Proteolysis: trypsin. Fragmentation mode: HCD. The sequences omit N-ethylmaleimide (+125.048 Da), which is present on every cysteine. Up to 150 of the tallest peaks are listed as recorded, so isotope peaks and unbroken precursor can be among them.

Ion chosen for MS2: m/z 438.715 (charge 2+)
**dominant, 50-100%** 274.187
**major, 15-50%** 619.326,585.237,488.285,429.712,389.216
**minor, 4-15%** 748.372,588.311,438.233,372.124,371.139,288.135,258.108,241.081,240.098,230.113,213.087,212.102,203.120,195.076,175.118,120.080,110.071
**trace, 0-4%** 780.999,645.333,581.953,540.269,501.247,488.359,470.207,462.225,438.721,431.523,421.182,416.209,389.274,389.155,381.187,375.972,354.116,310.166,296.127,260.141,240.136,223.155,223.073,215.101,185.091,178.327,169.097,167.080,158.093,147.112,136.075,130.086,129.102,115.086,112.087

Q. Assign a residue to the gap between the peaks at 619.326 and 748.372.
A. The interval measures 129.046 and matches glutamate (E), residue mass 129.043.

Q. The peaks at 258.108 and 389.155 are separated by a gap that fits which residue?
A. The gap comes to 131.047. The residue that fits is methionine (M), residue mass 131.040.

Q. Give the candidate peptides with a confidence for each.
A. QEMVDVR (99%)

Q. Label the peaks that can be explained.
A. 112.087 imm R-NH3, 158.093 y1-NH3, 175.118 y1, 215.101 internal VD, 230.113 a2, 240.098 b2-H2O, 241.081 b2-NH3, 258.108 b2, 274.187 y2, 310.166 y5²⁺, 371.139 b3-H2O, 372.124 b3-NH3, 389.155 b3, 389.216 y3, 429.712 precursor-H2O²⁺, 438.721 precursor²⁺, 470.207 b4-H2O, 488.285 y4, 585.237 b5-H2O, 619.326 y5, 748.372 y6

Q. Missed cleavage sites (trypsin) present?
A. No.

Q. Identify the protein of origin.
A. Proteophosphoglycan ppg4 (Rt10032_c17g5872, A0A511KPI6, Rhodotorula toruloides), residues 1120 to 1126; the same sequence is also encoded elsewhere (other genes: 2).